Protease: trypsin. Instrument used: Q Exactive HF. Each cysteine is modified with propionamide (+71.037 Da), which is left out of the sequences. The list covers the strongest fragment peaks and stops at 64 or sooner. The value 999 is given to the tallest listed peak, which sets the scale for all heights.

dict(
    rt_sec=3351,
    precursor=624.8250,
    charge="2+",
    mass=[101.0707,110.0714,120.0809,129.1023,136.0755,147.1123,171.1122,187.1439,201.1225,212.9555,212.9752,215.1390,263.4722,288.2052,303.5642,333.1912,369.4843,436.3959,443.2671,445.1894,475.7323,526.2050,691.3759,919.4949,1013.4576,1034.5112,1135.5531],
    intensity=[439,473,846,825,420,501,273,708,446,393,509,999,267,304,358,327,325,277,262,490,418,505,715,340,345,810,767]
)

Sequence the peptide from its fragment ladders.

The precursor at m/z 624.8250, charge 2+, has a neutral mass of 1247.635 Da.

Reading from the C-terminal end, the y series starts at water plus a proton (19.018):
y1 147.1123: +128.0945 = K
y2 333.1912: +186.0789 = W
y? 691.3759: +358.1847 = an open gap
y? 919.4949: +228.1190 = possibly D + L/I, or E + V
y? 1034.5112: +115.0163 = D
y? 1135.5531: +101.0419 = T
Delta mass, final y ion to intact peptide (MH+): 113.09 = L/I

b series | from N-terminus | start H+ (1.007):
b2 215.1390: +214.1317 = possibly L/I + T
b4 445.1894: +230.0504 = tentatively D + D

Across the two ladders, b 445.1894 to the complement of y 919.4949: 115.03 = D
Across the two ladders, b 445.1894 to the complement of y 691.3759: 113.08 = L/I

Combined: LTDDL<358.1847>WK. These steps give only the mass of each gap. L = Leu or Ile.

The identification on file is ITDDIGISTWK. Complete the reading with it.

- GIST: calculated 358.185, observed 358.1847
Peptide mass: 1247.640 Da (calculated).

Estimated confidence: very strong
Fragment assignments:
147.1123 y1
333.1912 y2
691.3759 y6
919.4949 y8
1034.5112 y9
1135.5531 y10
215.1390 b2
445.1894 b4
129.1023 y1-H2O
187.1439 a2
171.1122 IG internal
201.1225 IS internal